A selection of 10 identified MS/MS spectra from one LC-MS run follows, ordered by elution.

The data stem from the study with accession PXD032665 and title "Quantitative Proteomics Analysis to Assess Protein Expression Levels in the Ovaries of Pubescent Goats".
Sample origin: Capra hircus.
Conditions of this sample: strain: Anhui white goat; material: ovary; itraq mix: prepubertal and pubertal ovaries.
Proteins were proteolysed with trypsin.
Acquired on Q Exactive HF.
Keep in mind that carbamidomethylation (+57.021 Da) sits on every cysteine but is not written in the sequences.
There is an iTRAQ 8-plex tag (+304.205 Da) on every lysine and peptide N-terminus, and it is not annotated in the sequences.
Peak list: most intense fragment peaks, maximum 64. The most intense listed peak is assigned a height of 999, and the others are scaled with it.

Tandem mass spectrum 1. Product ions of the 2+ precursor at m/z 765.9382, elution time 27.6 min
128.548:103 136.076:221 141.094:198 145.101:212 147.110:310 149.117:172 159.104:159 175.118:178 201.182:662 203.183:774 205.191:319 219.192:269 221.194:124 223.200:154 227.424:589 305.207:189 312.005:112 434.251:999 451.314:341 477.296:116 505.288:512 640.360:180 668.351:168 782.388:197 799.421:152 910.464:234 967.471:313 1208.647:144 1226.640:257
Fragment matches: 451.314 y1 +K, 434.251 b1 +E, 505.288 b2 +A, 668.351 b3 +Y, 782.388 b4 +N, 967.471 b6 +QG, 477.296 a2, 640.360 a3, 136.076 imm Y, 305.207 tag ion
Potential peptides: {"EAYNQGLK": "99%"}
Mass error: -2.9 ppm
Protein: Pre-mRNA-processing factor 6 (PRPF6, A0A8C2NRB5)
Position in protein: 730-737
Species: Capra hircus

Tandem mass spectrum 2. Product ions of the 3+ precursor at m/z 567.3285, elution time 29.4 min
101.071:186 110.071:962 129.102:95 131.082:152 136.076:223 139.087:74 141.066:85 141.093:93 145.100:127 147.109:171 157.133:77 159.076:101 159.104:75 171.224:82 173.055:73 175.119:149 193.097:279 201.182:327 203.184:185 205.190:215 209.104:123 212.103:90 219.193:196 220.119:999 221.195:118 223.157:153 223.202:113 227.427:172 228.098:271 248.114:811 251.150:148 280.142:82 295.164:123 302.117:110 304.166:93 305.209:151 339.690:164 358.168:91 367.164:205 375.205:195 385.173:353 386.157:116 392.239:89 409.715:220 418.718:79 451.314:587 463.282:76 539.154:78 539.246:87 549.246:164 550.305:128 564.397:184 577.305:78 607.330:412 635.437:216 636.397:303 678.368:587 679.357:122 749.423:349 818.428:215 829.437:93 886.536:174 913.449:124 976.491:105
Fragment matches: 451.314 y1 +K, 564.397 y2 +L, 635.437 y3 +A, 392.239 b1 +S, 463.282 b2 +A, 550.305 b3 +S, 607.330 b4 +G, 678.368 b5 +A, 749.423 b6 +A, 818.428 b7-H2O, 976.491 b9-H2O, 305.209 tag ion
Potential peptides: {"SASGAASASAALK": "99%"}
Mass error: -5.2 ppm

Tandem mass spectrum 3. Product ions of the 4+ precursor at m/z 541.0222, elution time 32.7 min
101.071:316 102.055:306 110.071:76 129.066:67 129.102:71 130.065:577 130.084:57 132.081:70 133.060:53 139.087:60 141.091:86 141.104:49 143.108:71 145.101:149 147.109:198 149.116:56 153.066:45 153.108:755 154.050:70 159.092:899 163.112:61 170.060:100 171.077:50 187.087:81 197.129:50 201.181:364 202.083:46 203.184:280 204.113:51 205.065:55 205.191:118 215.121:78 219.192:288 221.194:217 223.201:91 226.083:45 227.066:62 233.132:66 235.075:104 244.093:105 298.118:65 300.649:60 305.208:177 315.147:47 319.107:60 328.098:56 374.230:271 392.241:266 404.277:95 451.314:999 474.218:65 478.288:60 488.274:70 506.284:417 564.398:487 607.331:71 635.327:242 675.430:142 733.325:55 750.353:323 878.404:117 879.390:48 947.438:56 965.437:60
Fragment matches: 451.314 y1 +K, 564.398 y2 +I, 392.241 b1 +S, 506.284 b2 +N, 635.327 b3 +E, 750.353 b4 +D, 878.404 b5 +Q, 965.437 b6 +S, 675.430 y3-NH3, 488.274 b2-H2O, 733.325 b4-NH3, 947.438 b6-H2O, 478.288 a2, 607.331 a3, 235.075 int(SM(ox)), 319.107 int(M(ox)GN), 101.071 imm Q, 102.055 imm E, 159.092 imm W, 305.208 tag ion
Potential peptides: {"SNEDQSM(ox)GNWQIK": "99%"}
Mass error: -6.2 ppm

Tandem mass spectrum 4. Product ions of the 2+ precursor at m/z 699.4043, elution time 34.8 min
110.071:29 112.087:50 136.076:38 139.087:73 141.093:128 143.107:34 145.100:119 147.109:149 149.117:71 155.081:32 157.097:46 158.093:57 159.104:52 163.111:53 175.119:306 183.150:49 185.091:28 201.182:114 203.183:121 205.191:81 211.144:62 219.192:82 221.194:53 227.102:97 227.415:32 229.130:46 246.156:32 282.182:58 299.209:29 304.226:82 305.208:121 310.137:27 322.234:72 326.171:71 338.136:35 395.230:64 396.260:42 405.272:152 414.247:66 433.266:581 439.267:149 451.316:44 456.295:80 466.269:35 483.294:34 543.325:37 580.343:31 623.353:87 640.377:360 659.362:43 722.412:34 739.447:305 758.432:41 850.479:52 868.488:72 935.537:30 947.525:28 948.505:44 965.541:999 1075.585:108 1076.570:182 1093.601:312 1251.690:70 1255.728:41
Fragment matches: 175.119 y1 +R, 246.156 y2 +A, 456.295 y4 +PL, 543.325 y5 +S, 640.377 y6 +P, 739.447 y7 +V, 868.488 y8 +E, 965.541 y9 +P, 433.266 b1 +Q, 659.362 b3 +PE, 758.432 b4 +V, 158.093 y1-NH3, 229.130 y2-NH3, 439.267 y4-NH3, 623.353 y6-NH3, 722.412 y7-NH3, 850.479 y8-H2O, 947.525 y9-H2O, 405.272 a1, 157.097 int(PS-CO), 183.150 int(PL-CO), 185.091 int(PS), 211.144 int(PL), 227.102 int(PE), 282.182 int(PLA), 326.171 int(PEV), 395.230 int(PSPL), 466.269 int(PSPLA), 112.087 imm R-NH3
Potential peptides: {"QPEVPSPLAR": "99%"}
Mass error: -2.9 ppm

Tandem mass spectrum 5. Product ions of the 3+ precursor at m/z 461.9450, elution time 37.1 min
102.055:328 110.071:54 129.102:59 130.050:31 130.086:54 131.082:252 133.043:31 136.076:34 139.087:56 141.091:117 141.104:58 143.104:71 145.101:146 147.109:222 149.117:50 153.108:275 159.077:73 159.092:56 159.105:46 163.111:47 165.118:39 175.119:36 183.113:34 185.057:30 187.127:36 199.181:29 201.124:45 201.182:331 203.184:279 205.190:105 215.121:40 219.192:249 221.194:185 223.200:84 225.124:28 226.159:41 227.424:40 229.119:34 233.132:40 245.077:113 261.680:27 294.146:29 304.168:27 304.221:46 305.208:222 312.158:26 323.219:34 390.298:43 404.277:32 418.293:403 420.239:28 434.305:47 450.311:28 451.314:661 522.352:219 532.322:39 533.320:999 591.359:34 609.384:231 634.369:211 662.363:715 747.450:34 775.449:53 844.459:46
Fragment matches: 451.314 y1 +K, 226.159 y1^2+, 522.352 y2 +A, 261.680 y2^2+, 609.384 y3 +S, 418.293 b1 +L, 533.320 b2 +D, 662.363 b3 +E, 775.449 b4 +L, 844.459 b5-H2O, 390.298 a1, 634.369 a3, 747.450 a4, 131.082 int(SA-CO), 159.077 int(SA), 183.113 int(LS-H2O), 201.124 int(LS), 245.077 int(DE), 102.055 imm E, 305.208 tag ion
Potential peptides: {"LDELSAK": "95%"}
Mass error: -7.1 ppm

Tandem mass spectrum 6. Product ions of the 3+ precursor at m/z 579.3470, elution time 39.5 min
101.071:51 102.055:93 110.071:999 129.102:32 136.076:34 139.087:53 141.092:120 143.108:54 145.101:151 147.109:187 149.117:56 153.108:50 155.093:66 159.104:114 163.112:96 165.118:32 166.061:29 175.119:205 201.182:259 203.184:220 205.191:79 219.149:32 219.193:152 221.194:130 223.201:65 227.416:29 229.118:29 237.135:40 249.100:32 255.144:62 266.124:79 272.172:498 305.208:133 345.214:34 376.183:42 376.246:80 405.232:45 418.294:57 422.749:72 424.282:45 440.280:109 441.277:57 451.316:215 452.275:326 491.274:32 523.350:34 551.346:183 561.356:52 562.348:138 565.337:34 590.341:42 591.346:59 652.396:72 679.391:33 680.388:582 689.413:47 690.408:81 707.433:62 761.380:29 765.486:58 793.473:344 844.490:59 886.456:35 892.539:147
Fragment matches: 451.316 y1 +K, 707.433 y3 +QQ, 844.490 y4 +H, 422.749 y4^2+, 452.275 b1 +F, 551.346 b2 +V, 680.388 b3 +E, 793.473 b4 +L, 892.539 b5 +V, 562.348 y2-NH3, 690.408 y3-NH3, 424.282 a1, 523.350 a2, 652.396 a3, 229.118 int(VE), 237.135 int(VH), 266.124 int(HQ), 101.071 imm Q, 102.055 imm E, 110.071 imm H, 305.208 tag ion
Potential peptides: {"FVELVHQQK": "99%"}
Mass error: -2.9 ppm

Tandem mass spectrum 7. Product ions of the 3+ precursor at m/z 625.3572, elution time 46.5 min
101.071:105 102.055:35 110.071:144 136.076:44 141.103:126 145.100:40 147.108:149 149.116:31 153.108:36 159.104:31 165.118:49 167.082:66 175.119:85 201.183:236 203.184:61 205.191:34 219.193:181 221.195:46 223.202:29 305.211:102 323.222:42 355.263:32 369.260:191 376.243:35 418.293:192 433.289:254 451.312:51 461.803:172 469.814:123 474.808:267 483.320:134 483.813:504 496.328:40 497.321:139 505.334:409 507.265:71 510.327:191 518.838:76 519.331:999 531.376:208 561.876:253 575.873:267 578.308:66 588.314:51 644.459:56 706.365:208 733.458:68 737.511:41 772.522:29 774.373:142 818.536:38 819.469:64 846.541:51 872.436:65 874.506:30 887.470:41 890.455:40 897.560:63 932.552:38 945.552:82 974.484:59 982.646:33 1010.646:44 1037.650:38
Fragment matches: 175.119 y1 +R, 588.314 y5, 774.373 y7 +GE, 887.470 y8 +I, 974.484 y9 +S, 418.293 b1 +L, 531.376 b2 +L, 644.459 b3 +L, 772.522 b4 +Q, 101.071 imm Q, 102.055 imm E, 305.211 tag ion
Potential peptides: {"LLLQQSIGEANVER": "90%"}
Mass error: -4.2 ppm

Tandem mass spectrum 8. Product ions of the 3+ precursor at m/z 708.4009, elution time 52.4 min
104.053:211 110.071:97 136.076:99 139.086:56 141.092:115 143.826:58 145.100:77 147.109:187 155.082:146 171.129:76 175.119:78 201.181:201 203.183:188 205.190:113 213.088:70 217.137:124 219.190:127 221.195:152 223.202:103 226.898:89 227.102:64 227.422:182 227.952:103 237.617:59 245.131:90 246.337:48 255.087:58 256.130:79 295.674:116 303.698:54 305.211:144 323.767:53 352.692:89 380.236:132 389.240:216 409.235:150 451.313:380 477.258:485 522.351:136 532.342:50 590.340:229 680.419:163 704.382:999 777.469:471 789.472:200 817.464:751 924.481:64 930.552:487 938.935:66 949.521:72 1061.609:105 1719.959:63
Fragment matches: 451.313 y1 +K, 522.351 y2 +A, 680.419 y4 +GT, 777.469 y5 +P, 389.240 y5^2+, 949.521 y7 +GD, 477.258 b2 +GD, 590.340 b3 +I, 704.382 b4 +N, 817.464 b5 +L, 930.552 b6 +L, 380.236 y5-H2O^2+, 789.472 a5, 155.082 int(PG), 213.088 int(DP), 217.137 int(LM-CO), 245.131 int(LM), 104.053 imm M, 305.211 tag ion
Potential peptides: {"GDINLLMLGDPGTAK": "99%"}
Mass error: -5.1 ppm

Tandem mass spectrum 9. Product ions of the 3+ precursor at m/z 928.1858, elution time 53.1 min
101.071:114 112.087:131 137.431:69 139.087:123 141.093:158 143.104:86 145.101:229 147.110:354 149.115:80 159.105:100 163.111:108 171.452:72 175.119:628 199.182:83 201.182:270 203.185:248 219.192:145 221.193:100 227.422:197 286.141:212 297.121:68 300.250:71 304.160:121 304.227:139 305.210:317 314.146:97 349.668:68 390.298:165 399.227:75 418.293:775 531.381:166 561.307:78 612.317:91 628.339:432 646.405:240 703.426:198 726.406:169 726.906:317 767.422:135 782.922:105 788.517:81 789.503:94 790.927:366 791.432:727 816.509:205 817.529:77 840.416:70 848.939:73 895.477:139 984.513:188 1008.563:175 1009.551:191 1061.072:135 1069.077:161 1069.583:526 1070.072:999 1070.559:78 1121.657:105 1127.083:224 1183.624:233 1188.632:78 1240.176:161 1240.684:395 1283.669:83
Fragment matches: 175.119 y1 +R, 304.160 y2 +E, 628.339 y5 +PVQ, 726.406 y12^2+, 790.927 y13^2+ +E, 1069.077 y19^2+, 418.293 b1 +I, 531.381 b2 +I, 646.405 b3 +D, 703.426 b4 +G, 816.509 b5 +I, 1240.176 b20^2+, 767.422 y6-NH3, 895.477 y7-NH3, 1008.563 y8-NH3, 1069.583 b17-NH3^2+, 390.298 a1, 788.517 a5, 286.141 int(IDG), 314.146 int(GQQ), 101.071 imm Q, 112.087 imm R-NH3, 305.210 tag ion, 1240.684 b20^2+ isotope
Potential peptides: {"IIDGILGTDEGQQILQRPVQER": "90%"}
Mass error: +2.3 ppm

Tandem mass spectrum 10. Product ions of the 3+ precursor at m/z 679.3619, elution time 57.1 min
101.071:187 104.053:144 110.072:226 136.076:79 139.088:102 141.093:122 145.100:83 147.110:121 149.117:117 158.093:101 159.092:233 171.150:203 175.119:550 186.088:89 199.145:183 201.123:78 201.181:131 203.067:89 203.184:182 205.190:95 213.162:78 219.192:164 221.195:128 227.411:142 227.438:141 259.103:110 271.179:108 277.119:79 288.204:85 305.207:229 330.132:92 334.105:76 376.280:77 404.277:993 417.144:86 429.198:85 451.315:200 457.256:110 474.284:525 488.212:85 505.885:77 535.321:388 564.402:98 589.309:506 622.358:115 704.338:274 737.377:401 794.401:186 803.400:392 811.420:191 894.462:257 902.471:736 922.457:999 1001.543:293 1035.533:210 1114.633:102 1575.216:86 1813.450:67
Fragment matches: 175.119 y1 +R, 288.204 y2 +I, 474.284 y3 +W, 589.309 y4 +D, 704.338 y5 +D, 803.400 y6 +V, 902.471 y7 +V, 1001.543 y8 +V, 1114.633 y9 +L, 404.277 b1 +V, 535.321 b2 +M, 622.358 b3 +S, 737.377 b4 +D, 794.401 b5 +G, 922.457 b6 +Q, 1035.533 b7 +L, 158.093 y1-NH3, 271.179 y2-NH3, 457.256 y3-NH3, 376.280 a1, 894.462 a6, 171.150 int(VV-CO), 186.088 int(GQ), 199.145 int(VV), 203.067 int(SD), 330.132 int(VDD), 334.105 int(MSD), 429.198 int(VVDD), 101.071 imm Q, 104.053 imm M, 159.092 imm W
Potential peptides: {"VMSDGQLVVVDDWIR": "99%"}
Mass error: -3.8 ppm